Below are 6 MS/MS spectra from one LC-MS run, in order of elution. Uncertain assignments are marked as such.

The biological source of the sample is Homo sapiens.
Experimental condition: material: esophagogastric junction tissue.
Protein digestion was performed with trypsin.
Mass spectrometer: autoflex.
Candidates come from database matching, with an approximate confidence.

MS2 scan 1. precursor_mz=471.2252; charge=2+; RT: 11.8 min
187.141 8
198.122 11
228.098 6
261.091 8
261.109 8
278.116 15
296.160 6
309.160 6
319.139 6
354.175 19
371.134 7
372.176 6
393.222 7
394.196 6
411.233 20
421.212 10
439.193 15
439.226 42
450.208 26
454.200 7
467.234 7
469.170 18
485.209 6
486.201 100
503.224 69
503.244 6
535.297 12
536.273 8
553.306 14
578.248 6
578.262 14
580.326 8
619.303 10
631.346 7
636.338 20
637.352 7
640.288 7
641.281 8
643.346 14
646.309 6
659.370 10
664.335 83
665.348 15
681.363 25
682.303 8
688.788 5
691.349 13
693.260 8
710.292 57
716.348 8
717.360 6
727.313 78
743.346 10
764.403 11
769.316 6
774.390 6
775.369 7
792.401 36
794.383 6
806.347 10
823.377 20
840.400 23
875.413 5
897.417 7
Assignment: TLSHPQQM
Probability correct: 99%
Other candidates: -
Calculated monoisotopic mass: 940.4437 Da
Intensity explained: 64%
Bonds covered: 7 of 7
Protein: Talin-1 (TLN1, Q9Y490)
Protein's organism: Homo sapiens
Precursor neutral mass: 940.436 Da
Annotation: 486.201 (y4-NH3), 664.335 (b6), 727.313 (y6), 503.224 (y4), 710.292 (y6-NH3), 439.226 (b4), 792.401 (b7), 450.208 (int SHPQ), 840.400 (y7), 636.338 (a6), 411.233 (a4), 823.377 (y7-NH3), 354.175 (int PQQ), 278.116 (y2), 764.403 (a7), 421.212 (b4-H2O), 187.141 (a2), 536.273 (b5), 261.091 (y2-NH3), 640.288 (y5), 775.369 (b7-NH3), 774.390 (b7-H2O)

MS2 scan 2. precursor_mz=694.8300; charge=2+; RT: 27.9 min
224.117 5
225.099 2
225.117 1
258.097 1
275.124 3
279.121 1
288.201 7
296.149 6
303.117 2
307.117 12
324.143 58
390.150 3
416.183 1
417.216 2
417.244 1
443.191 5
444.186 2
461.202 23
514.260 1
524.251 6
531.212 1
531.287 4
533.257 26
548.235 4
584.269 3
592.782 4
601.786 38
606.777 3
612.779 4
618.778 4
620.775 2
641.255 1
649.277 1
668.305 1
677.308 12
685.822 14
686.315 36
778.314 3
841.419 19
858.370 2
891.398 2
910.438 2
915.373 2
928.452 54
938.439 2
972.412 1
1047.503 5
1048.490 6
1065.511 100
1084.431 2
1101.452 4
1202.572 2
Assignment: WHHSFYNELR
Probability correct: 99%
Other candidates: -
Calculated monoisotopic mass: 1387.6422 Da
Intensity explained: 86%
Bonds covered: 7 of 9
Precursor neutral mass: 1387.645 Da
Annotation: 1065.511 (y8), 324.143 (b2), 928.452 (y7), 601.786 (y9++), 686.315 (precursor-NH3++), 533.257 (y8++), 461.202 (b3), 841.419 (y6), 685.822 (precursor-H2O++), 288.201 (y2), 524.251 (y8-H2O++), 296.149 (a2), 1048.490 (y8-NH3), 1047.503 (y8-H2O), 443.191 (b3-H2O), 1101.452 (b8), 548.235 (b4), 592.782 (y9-H2O++), 531.287 (y4), 275.124 (int HH), 910.438 (y7-H2O), 1202.572 (y9), 858.370 (b6), 225.099 (int HS), 1084.431 (b8-NH3), 514.260 (y4-NH3), 417.244 (y3), 972.412 (b7)

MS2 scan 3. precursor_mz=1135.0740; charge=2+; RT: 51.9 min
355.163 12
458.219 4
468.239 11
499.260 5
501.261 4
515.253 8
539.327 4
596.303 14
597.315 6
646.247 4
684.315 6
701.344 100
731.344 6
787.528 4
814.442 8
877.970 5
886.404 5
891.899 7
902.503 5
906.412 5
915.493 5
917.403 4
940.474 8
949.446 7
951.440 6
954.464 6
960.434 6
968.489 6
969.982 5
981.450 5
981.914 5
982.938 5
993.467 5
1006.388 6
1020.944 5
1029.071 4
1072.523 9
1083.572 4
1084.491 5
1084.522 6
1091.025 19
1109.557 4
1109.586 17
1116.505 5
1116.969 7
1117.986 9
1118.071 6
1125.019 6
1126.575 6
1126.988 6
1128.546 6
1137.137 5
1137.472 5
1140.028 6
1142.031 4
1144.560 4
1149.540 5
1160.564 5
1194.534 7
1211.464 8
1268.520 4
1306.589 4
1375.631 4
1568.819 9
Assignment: VKEENPEIAVSASTIPEQIQS
Probability correct: 60%
Other candidates: something else (confidence 40%)
Precursor neutral mass: 2268.133 Da
Annotation: 701.344 (y6), 1109.586 (b10), 596.303 (int PEQIQ), 355.163 (int PEQ), 468.239 (b4-H2O), 1568.819 (b15), 814.442 (y7), 684.315 (y6-NH3), 1126.575 (precursor-NH3++), 915.493 (y8), 1160.564 (y11), 458.219 (y4-NH3)

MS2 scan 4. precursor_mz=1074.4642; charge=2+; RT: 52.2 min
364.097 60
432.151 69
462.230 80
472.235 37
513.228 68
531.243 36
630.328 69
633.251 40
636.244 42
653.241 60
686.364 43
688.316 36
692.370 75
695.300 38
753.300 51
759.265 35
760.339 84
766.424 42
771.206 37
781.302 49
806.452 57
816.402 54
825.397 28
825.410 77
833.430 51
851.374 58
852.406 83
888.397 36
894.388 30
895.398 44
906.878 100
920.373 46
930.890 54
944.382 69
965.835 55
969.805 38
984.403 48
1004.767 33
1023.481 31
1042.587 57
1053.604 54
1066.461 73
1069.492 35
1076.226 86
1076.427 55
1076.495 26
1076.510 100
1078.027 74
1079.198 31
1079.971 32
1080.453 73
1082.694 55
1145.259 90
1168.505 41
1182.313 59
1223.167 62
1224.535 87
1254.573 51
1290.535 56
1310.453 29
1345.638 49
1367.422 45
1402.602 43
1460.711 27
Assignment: SPSC(+57.02)YWLGEDQVTYSEAR
Probability correct: 55%
Other candidates: something else (confidence 45%)
Precursor neutral mass: 2146.914 Da
Annotation: 462.230 (y4), 825.410 (y7), 1080.453 (b9), 432.151 (b4), 1254.573 (y11), 781.302 (b6), 894.388 (b7)

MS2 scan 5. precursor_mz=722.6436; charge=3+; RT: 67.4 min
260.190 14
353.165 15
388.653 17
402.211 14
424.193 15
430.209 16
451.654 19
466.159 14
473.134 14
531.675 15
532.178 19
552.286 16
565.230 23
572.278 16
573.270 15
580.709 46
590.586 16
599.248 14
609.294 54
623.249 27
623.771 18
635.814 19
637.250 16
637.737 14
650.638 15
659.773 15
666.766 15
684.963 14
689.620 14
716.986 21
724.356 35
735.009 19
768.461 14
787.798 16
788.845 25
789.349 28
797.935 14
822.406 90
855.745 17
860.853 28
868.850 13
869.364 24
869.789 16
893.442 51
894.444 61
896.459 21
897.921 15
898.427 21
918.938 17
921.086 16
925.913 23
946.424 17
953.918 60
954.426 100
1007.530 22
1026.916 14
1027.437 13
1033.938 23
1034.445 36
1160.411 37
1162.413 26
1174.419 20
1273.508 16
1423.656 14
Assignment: VC(+57.02)GLC(+57.02)GNFDDIAVNDFATR, carrying a sodium ion in place of a proton (+21.982 Da) at an undetermined site
Probability correct: 90%
Other candidates: -
Protein: Mucin-5AC (MUC5AC, P98088)
Protein's organism: Homo sapiens
Precursor neutral mass: 2164.909 Da
Annotation: 954.426 (y17++ isotope), 822.406 (y7), 953.918 (y17++), 609.294 (y5), 893.442 (y8), 1160.411 (b10), 1034.445 (y18++ isotope), 789.349 (y14++ isotope), 788.845 (y14++), 1033.938 (y18++), 716.986 (precursor-NH3+++), 1273.508 (b11), 430.209 (b4), 572.278 (y10++), 353.165 (y6-H2O++), 689.620 (y18+++)

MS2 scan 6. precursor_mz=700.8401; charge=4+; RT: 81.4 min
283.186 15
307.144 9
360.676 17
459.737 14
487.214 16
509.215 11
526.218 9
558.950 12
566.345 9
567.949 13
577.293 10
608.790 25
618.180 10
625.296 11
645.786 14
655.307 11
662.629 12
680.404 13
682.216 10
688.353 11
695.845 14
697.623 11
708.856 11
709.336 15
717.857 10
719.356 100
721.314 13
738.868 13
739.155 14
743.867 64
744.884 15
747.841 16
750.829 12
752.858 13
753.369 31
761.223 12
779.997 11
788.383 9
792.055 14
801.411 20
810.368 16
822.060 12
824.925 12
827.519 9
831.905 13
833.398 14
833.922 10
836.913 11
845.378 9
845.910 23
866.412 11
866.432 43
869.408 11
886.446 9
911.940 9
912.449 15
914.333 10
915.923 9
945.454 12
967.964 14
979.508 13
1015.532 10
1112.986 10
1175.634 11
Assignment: VVMPHGGPHSSFVTAWMLFPAMLC(+57.02)K
Probability correct: 90%
Other candidates: -
Calculated monoisotopic mass: 2799.3521 Da
Intensity explained: 32%
Bonds covered: 8 of 24
Protein: Acylamino-acid-releasing enzyme (APEH, P13798)
Protein's organism: Homo sapiens
Precursor neutral mass: 2799.331 Da
Annotation: 719.356 (y6), 743.867 (b15-H2O++), 866.432 (y7), 845.910 (b16++), 912.449 (b9), 967.964 (b18++), 792.055 (y21+++), 752.858 (b15++), 979.508 (y8), 836.913 (b16-H2O++), 307.144 (y2)